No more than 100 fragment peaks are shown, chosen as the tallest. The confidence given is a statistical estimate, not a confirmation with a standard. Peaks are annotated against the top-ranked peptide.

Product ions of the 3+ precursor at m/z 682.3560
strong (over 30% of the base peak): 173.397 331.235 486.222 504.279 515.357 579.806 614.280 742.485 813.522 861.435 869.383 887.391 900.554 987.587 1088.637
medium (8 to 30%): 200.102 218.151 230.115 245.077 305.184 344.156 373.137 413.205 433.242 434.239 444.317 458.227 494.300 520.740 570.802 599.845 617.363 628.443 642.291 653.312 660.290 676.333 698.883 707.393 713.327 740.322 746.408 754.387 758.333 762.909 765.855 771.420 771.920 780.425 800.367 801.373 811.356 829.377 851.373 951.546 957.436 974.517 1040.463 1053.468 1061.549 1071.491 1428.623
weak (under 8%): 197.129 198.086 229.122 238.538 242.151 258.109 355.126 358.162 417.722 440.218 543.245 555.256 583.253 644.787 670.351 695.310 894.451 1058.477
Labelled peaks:
ion	m/z
y2	218.15
y3	331.24
y4	444.32
y5	515.36
y6	628.44
y7	742.49
y8	813.52
y9	900.55
y10	987.59
y10++	494.30
y11	1088.64
y16++	780.43
b3	258.11
b4	373.14
b5	486.22
b6	614.28
b8	758.33
b9	829.38
b10	957.44
b11	1058.48
y12-H2O++	599.85
y15-H2O++	707.39
y16-H2O++	771.42
b4-H2O	355.13
b8-H2O	740.32
b9-H2O	811.36
b11-H2O	1040.46
a3	230.12
a5	458.23
a9	801.37
internal-AQ	200.10
internal-LQ	242.15
internal-Q[+0.9840]D	245.08
internal-QGSA	344.16
internal-Q[+0.9840]DL	358.16
y16-H2O++ iso1	771.92
Proposed peptides:
* GAQ[+0.9840]DLQGSAQTSSANLAIIAK [fairly high]
Calculated monoisotopic mass: 2044.0437 Da
Error: +1.2 ppm
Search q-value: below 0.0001
Taxon: Ferrimicrobium acidiphilum
Measured neutral mass: 2044.046 Da
Order not shown by the fragments: G1-Q3, G7-S8, A20-K21

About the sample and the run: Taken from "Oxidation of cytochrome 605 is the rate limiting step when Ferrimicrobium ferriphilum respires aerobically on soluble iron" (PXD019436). The sample was obtained from Ferrimicrobium acidiphilum DSM 19497. Conditions of this sample: run type: fraction series; strain: DSM 19497; material: cells; fraction: basic reverse phase fraction 08. Digestion of the proteins employed trypsin. Tandem mass spectra were obtained on Orbitrap Fusion by means of HCD fragmentation.